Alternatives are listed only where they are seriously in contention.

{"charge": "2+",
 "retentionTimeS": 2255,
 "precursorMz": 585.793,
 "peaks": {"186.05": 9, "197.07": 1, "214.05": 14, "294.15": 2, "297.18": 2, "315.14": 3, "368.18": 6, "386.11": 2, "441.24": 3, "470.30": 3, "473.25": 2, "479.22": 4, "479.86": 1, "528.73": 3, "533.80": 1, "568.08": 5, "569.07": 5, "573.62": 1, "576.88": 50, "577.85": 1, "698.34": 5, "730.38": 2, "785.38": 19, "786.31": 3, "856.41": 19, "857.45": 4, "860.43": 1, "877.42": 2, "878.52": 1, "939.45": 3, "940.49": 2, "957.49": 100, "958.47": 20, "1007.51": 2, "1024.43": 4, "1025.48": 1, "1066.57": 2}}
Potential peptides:
- NVTASEQFFK - almost certain, 99%
Modifications: none
Formula: C53H79N13O17
Theoretical neutral mass: 1169.5717 Da
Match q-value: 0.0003
Precursor neutral mass: 1169.571 Da
Assignments:
y8 957.49
parent-H2O 2+ 576.88
y8 isotope 958.47
y7 856.41
y6 785.38
b2 214.05
a2 186.05
b4-H2O 368.18
y5 698.34
y8 2+ 479.22
y7 isotope 857.45
b9 1024.43
y8-H2O 2+ 470.30
y8-H2O 939.45
y3 441.24
y9 2+ 528.73
y6 isotope 786.31
b3 315.14
b8 877.42
y2 294.15
b7 730.38
b3-H2O 297.18
b5 473.25
b2-NH3 197.07
b9 isotope 1025.48
b8 isotope 878.52

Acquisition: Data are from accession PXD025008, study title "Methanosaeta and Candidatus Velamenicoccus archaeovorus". Sample conditions: run type: fraction series; organism: Methanosaeta and Candidatus Velamenicoccus archaeovorus (enrichment culture); material: cells; medium: methanogenic medium with limonene as carbon source; fraction: gel slice 10. The peptides come from proteins digested with trypsin. The spectra come from LTQ Orbitrap Velos, and fragmentation was by CID. MS2 resolution: low (0.5 m/z tolerance).